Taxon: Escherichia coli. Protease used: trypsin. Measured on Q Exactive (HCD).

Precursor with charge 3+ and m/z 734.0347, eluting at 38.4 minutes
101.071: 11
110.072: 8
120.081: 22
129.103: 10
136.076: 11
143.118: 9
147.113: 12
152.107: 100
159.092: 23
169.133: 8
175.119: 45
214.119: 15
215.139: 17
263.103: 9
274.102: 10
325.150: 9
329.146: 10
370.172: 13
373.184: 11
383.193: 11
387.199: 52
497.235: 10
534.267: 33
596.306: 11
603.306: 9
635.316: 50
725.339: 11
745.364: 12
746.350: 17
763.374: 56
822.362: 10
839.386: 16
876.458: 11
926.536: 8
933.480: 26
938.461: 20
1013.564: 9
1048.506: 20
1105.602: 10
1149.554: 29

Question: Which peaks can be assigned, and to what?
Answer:
175.119 → y1 +R
387.199 → y3 +PD
534.267 → y4 +F
635.316 → y5 +T
763.374 → y6 +Q
876.458 → y7 +I
933.480 → y8 +G
1048.506 → y9 +D
1149.554 → y10 +T
214.119 → b2 +VN
329.146 → b3 +D
596.306 → b5 +AK[+68.0262]
839.386 → b7 +EN
938.461 → b8 +V
370.172 → y3-NH3
745.364 → y6-H2O
746.350 → y6-NH3
373.184 → y6-H2O^2+
822.362 → b7-NH3
215.139 → internal LT
274.102 → internal TDG
383.193 → internal DAK[+68.0262]
497.235 → internal NDAK[+68.0262]
101.071 → imm. Q
120.081 → imm. F

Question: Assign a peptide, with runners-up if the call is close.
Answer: VNDAK[+68.0262]ENVLTDGIQTFPDR
Est. probability: 0.99